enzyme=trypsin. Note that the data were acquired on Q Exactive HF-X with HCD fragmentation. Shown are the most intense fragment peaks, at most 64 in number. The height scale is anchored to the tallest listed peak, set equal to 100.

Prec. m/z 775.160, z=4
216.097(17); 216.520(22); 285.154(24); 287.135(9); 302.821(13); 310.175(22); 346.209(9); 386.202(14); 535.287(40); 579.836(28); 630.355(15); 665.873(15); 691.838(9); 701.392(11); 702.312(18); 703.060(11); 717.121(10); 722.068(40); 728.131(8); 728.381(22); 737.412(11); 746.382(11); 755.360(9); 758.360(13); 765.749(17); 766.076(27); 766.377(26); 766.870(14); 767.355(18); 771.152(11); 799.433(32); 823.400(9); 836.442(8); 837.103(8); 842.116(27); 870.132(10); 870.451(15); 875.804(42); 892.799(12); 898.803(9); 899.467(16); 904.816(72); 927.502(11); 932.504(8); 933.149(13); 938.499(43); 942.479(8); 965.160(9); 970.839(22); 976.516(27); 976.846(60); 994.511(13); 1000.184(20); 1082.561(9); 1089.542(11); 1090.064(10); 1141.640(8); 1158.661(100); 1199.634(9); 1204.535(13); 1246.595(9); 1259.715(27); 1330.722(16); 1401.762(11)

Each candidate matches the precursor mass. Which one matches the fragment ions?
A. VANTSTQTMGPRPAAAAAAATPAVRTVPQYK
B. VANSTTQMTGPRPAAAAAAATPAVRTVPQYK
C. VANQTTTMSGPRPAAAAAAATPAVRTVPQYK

A, namely VANTSTQTMGPRPAAAAAAATPAVRTVPQYK. The number of matched b and y ions is 23 for A, 20 for B and 17 for C.

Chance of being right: 99%
What each peak is: {"int. NT": 216.097, "b3": 285.154, "int. ANT": 287.135, "y2": 310.175, "b4": 386.202, "y4": 535.287, "y10^2": 579.836, "y11^2": 630.355, "y12^2": 665.873, "y13^2": 701.392, "y21^3": 703.060, "y22^3": 722.068, "y23^3": 765.749, "y24^3": 799.433, "y25^3": 842.116, "y26^3": 875.804, "y27^3": 904.816, "y19^2": 927.502, "y28^3": 938.499, "y29^3": 976.516, "y29^3 M+1": 976.846, "y30^3": 1000.184, "y10-NH3": 1141.640, "y10": 1158.661, "y11": 1259.715, "y12": 1330.722, "y13": 1401.762}